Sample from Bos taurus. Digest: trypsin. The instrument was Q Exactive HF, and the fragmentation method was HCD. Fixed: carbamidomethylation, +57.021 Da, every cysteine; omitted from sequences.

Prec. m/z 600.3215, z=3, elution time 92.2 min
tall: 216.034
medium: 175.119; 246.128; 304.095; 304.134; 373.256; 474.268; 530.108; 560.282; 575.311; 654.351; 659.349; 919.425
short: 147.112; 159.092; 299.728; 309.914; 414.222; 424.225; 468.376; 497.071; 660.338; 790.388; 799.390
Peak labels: 175.12 y(1), 560.28 y(4), 659.35 y(5), 790.39 y(6), 919.43 y(7), 654.35 b(6), 424.23 b(4)-NH3
Call: QQLAVNLLEMVQQER, 90%
PTMs: none | Share of listed intensity explained: 26% | Organism: Bos taurus | Neutral mass: 1797.943 Da